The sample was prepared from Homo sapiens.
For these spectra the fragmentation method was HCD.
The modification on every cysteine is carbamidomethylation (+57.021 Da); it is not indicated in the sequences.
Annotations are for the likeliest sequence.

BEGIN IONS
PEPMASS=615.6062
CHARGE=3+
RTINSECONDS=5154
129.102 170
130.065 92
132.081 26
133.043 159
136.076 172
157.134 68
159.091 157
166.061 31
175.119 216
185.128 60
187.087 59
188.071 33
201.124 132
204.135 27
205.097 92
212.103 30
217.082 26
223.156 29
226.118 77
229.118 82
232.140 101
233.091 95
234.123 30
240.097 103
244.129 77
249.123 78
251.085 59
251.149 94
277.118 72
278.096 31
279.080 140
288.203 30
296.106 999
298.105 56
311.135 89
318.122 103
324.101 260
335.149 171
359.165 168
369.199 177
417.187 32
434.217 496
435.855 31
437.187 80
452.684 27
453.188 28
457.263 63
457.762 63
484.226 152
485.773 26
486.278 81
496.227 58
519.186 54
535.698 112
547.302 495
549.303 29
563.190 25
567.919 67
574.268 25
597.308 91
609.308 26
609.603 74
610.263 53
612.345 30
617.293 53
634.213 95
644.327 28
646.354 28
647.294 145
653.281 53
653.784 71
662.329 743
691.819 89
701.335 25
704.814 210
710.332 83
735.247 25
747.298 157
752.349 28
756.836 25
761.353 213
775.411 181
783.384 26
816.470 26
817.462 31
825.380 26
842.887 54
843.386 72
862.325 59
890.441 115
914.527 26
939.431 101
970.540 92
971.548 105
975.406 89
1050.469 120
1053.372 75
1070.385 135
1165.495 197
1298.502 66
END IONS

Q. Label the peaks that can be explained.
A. 175.119 is y1; 335.149 is y2; 434.217 is y3; 547.302 is y4; 662.329 is y5; 775.411 is y6; 890.441 is y7; 1050.469 is y8; 1165.495 is y9; 647.294 is y10++; 704.814 is y11++; 761.353 is y12++; 842.887 is y13++; 324.101 is b2; 437.187 is b3; 1070.385 is b8; 535.698 is b8++; 1298.502 is b10; 318.122 is y2-NH3; 417.187 is y3-NH3; 752.349 is y12-H2O++; 1053.372 is b8-NH3; 133.043 is a1; 296.106 is a2; 609.603 is prec-H2O+++; 201.124 is int. ID-CO; 229.118 is int. ID; 244.129 is int. DK; 519.186 is int. DKDC; 136.076 is Y immonium; 843.386 is y13++ isotope

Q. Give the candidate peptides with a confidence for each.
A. CYIDKDCDLDIVCR (99%)

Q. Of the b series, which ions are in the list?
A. b2, b3, b8 and b10.

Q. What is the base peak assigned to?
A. The ion a2 accounts for m/z 296.106: the first 2 residues (CY), charge 1+, minus CO.

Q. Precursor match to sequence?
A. m/z calculated: 615.6040. Resulting error: +3.5 ppm.

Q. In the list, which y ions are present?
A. y1, y2, y3, y4, y5, y6, y7, y8, y9, y10, y11, y12 and y13.